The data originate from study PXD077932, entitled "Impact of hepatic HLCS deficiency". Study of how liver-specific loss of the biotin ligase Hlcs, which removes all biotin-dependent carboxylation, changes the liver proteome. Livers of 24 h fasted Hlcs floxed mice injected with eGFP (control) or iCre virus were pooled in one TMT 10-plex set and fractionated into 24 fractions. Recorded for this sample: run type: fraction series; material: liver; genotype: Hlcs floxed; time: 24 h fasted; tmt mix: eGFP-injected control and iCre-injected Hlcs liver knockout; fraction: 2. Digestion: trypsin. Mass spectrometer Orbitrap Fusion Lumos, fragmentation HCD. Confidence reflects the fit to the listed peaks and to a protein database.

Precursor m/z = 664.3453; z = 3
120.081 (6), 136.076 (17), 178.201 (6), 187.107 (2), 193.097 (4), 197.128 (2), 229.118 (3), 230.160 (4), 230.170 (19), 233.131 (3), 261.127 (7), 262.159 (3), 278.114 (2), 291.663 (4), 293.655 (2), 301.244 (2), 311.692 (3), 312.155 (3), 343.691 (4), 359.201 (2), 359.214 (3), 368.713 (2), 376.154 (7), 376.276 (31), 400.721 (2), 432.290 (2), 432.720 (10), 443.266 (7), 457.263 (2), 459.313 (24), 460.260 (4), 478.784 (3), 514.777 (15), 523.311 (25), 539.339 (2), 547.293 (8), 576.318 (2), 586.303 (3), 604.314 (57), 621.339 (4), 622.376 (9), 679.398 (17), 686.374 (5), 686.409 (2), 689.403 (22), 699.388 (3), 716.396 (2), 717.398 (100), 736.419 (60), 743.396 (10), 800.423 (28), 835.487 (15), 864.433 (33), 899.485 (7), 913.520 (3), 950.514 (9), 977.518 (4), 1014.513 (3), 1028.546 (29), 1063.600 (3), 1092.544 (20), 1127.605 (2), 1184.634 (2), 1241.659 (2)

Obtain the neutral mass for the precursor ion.
Evaluating 3 × (m/z − 1.00728) gives 1990.014 Da.

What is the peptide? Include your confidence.
[TMT6plex]-ETSGLM[Oxidation]LDVGGYM[Oxidation]K[TMT6plex] - 99%

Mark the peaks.
mz,ion
717.398,b5
736.419,y5-CH4SO
604.314,b4
864.433,b6
376.276,y1
1028.546,b8-CH4SO
800.423,y5
523.311,y2
459.313,y2-CH4SO
689.403,a5
1092.544,b8
230.170,intact tag
679.398,y4-CH4SO
136.076,immonium Y
835.487,y6-CH4SO
743.396,y4
622.376,y3-CH4SO
950.514,y7-CH4SO
547.293,b3
376.154,int M[Oxidation]LD
899.485,y6
261.127,int LM[Oxidation]
686.374,y3
343.691,y3++
460.260,b2
230.160,y2-CH4SO++
977.518,b7
1063.600,y8-CH4SO
233.131,int LM[Oxidation]-CO
359.214,b1
229.118,int LD
913.520,b7-CH4SO
1014.513,y7
262.159,y2++
311.692,y3-CH4SO++
586.303,b4-H2O
699.388,b5-H2O
1184.634,b10-CH4SO
576.318,a4
1127.605,y8
278.114,int GGY
1241.659,b11-CH4SO

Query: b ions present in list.
b1, b2, b3, b4, b5, b6, b7 and b8.

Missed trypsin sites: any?
It has none.